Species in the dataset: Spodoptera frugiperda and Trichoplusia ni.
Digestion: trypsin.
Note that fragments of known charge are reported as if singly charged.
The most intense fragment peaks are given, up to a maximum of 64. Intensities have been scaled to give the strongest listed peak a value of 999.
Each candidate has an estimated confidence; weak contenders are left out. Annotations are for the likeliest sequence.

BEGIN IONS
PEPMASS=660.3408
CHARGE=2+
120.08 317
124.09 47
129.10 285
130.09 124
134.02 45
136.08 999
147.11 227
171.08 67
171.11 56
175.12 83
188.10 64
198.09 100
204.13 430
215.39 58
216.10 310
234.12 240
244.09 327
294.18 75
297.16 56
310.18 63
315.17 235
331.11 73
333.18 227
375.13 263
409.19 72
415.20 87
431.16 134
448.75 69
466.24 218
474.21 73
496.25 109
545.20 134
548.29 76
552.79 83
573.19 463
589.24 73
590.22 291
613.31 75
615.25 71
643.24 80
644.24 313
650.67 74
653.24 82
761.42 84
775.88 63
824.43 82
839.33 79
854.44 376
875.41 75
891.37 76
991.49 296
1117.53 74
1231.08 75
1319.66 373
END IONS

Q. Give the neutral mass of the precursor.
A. First m/z − 1.00728, then × 2: 1318.667 Da.

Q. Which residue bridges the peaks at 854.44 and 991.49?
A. The two peaks differ by 137.05; this matches histidine (H), residue mass 137.06.

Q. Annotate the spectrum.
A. y1 +K (147.11), y2 +G (204.13), y3 +E (333.18), y7 (854.44), y8 +H (991.49), y8^2+ (496.25), y9^2+ +L (552.79), b2 +NT (216.10), b4 +LH (466.24), b5 +F (613.31), y1-H2O (129.10), y1-NH3 (130.09), y3-H2O (315.17), b2-H2O (198.09), a2 (188.10), FNF internal (409.19), F immonium (120.08)

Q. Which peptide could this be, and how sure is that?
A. NTLHFNFIEGK (0.99)

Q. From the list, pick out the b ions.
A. b2, b4 and b5.